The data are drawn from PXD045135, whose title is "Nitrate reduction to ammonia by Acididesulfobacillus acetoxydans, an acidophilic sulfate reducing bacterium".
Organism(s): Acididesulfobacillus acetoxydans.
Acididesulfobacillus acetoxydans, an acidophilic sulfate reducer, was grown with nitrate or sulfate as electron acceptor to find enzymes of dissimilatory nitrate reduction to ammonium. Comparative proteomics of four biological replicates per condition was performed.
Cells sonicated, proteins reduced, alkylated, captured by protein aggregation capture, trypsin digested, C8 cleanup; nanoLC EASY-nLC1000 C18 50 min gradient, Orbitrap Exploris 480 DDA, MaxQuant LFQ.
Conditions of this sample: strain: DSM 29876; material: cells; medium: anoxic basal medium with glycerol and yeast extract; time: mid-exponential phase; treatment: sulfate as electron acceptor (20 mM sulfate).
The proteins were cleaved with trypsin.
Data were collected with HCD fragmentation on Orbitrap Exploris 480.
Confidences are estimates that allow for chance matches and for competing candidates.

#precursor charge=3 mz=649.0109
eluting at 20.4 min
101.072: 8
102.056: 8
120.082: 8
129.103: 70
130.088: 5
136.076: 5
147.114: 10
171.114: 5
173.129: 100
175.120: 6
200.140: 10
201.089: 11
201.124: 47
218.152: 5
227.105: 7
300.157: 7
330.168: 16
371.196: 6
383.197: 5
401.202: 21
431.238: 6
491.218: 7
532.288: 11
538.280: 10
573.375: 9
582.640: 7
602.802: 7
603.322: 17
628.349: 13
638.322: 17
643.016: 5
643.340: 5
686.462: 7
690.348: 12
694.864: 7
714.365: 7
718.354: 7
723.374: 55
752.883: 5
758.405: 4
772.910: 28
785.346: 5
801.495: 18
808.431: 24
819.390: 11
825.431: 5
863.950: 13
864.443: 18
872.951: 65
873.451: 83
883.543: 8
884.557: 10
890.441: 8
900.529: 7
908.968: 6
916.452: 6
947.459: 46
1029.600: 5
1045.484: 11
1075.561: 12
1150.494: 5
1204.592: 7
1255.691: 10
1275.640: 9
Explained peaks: Imm-Q = 101.072, Imm-E = 102.056, int AV = 171.114, a2 = 173.129, y1 = 175.120, int EA = 201.089, b2 = 201.124, int VEA = 300.157, b3 = 330.168, int GLAE = 371.196, b4-H2O = 383.197, b4 = 401.202, y4 = 431.238, y5 = 532.288, y11(2+) = 538.280, y12(2+) = 602.802, y6 = 603.322, y13(2+) = 638.322, parent-NH3(3+) = 643.340, y14(2+) = 694.864, y15-H2O(2+) = 714.365, y7 = 718.354, y15(2+) = 723.374, y16(2+) = 772.910, y17(2+) = 808.431, y8 = 819.390, y18-H2O(2+) = 863.950, y18-NH3(2+) = 864.443, y18(2+) = 872.951, y18(2+) 13C = 873.451, y9 = 890.441, y10 = 947.459, y11 = 1075.561, y12 = 1204.592, y13 = 1275.640
Hits: {"TVEAVGLAEKGATDATGQAR": "99%"}
Modified residues: none; Molecular formula: C80H137N25O31; Theoretical neutral mass: 1943.9912 Da; Precursor mass error: +10.1 ppm; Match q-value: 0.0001; Protein match: HTH-type transcriptional regulatory protein TyrR (DEACI_0614, A0A8S0W1V2); Protein's organism: Acididesulfobacillus acetoxydans
Further peaks fit a co-eluting peptide: KAPYTEPEEVDIANKIK [z=3] - y1 = 147.114, b2 = 200.140, y5 = 573.375, y6 = 686.462, b6 = 690.348, b8 = 916.452, y9 = 1029.600, b9 = 1045.484, y11 = 1255.691